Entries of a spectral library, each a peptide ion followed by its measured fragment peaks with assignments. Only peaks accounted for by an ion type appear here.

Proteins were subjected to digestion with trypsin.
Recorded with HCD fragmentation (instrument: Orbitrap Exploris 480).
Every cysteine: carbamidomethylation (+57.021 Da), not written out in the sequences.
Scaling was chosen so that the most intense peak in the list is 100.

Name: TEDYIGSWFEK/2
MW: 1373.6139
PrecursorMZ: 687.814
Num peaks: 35
102.055 7 immonium E
120.080 6 immonium F
129.102 7 y1-H2O+
130.086 6 y1-NH3+
136.075 11 immonium Y
147.112 14 y1+
159.092 11 immonium W
171.113 3 int. IG
203.102 85 a2+
213.087 4 b2-H2O+
231.097 59 b2+
245.076 7 int. ED
251.102 10 int. DY-CO
258.142 4 y2-H2O+
276.155 9 y2+
279.097 7 int. DY
313.128 4 int. GSW-H2O
328.113 7 b3-H2O+
331.140 4 int. GSW
346.124 67 b3+
408.140 4 int. EDY
423.223 16 y3+
478.207 3 int. GSWF
481.192 21 a4+
491.174 4 b4-H2O+
509.186 17 b4+
594.277 3 a5+
609.303 9 y4+
622.273 3 b5+
696.336 12 y5+
753.355 100 y6+
866.438 51 y7+
1029.500 27 y8+
1144.528 72 y9+
1273.570 3 y10+
Estimated confidence: 0.99